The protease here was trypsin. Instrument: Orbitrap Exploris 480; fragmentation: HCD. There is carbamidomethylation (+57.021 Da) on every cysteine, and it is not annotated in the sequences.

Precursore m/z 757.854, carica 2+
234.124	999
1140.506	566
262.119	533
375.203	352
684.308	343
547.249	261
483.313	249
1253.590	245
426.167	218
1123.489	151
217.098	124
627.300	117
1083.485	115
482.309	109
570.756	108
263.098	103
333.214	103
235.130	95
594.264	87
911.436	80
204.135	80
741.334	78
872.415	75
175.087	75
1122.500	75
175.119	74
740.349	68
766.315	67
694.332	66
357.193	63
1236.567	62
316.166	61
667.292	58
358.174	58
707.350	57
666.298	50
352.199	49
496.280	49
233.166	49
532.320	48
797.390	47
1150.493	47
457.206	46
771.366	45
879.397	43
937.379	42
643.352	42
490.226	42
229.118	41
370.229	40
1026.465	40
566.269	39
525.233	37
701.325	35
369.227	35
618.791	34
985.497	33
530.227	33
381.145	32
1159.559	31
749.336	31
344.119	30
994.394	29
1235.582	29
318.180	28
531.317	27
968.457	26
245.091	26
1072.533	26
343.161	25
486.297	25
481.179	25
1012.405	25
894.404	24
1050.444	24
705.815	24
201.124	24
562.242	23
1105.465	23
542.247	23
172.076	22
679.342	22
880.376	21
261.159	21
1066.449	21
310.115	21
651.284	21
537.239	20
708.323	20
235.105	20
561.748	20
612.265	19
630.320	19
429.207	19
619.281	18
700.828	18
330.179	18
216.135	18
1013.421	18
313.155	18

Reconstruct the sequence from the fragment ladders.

The precursor, m/z 757.854 with charge state 2+, has neutral mass 1513.693 Da.

y ladder as read from the C-terminus, with water plus a proton (19.018) as the base:
y2 204.135: +185.117 = maybe G + K; order not shown
y3 318.180: +114.045 = N
y5 490.226: +172.046 = maybe D + G; order not shown
y6 547.249: +57.023 = G
y7 684.308: +137.059 = H
y8 797.390: +113.082 = L/I
y9 911.436: +114.046 = N
y10 1026.465: +115.029 = D
y11 1083.485: +57.020 = G
y13 1253.590: +170.105 = maybe A + V, or G + L/I; order not shown
Step from the final y ion to the whole peptide (MH+): 261.11 = maybe F + N; order not shown

b series, N-terminal residue first, counted from a proton (1.007):
b2 262.119: +261.112 = maybe F + N; order not shown
b3 375.203: +113.084 = L/I
b? 968.457: +593.254 = a stretch of undetermined residues
b? 1140.506: +172.049 = maybe D + G; order not shown

Given the precursor mass, the b ion at 375.203 and the y ion at 1083.485 break bonds that are 57.02 apart: G
Given the precursor mass, the b ion at 1140.506 and the y ion at 490.226 break bonds that are 115.02 apart: D
Given the precursor mass, the b ion at 1140.506 and the y ion at 318.180 break bonds that are 57.02 apart: G

These singly charged ions give only part of the sequence: <261.112>LGGDNLHGDGN<185.117>. L = Leu or Ile.

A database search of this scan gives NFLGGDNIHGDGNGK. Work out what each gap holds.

NF weighs 261.111, for the gap of 261.112.
GK weighs 185.116, for the gap of 185.117.
Its calculated mass is 1513.691 Da, and the precursor gives 1513.693.

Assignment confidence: 0.99
Identified fragments: 204.135 = y2, 318.180 = y3, 490.226 = y5, 547.249 = y6, 684.308 = y7, 797.390 = y8, 911.436 = y9, 1026.465 = y10, 1083.485 = y11, 542.247 = y11(2+), 1253.590 = y13, 627.300 = y13(2+), 700.828 = y14(2+), 262.119 = b2, 375.203 = b3, 968.457 = b9, 1140.506 = b11, 570.756 = b11(2+), 530.227 = y6-NH3, 666.298 = y7-H2O, 667.292 = y7-NH3, 894.404 = y9-NH3, 1066.449 = y11-NH3, 1235.582 = y13-H2O, 1236.567 = y13-NH3, 618.791 = y13-NH3(2+), 245.091 = b2-NH3, 357.193 = b3-H2O, 358.174 = b3-NH3, 1122.500 = b11-H2O, 1123.489 = b11-NH3, 561.748 = b11-H2O(2+), 562.242 = b11-NH3(2+), 234.124 = a2, 749.336 = p-NH3(2+), 233.166 = int. FL-CO, 261.159 = int. FL, 310.115 = int. HGD, 343.161 = int. DNI, 344.119 = int. GGDN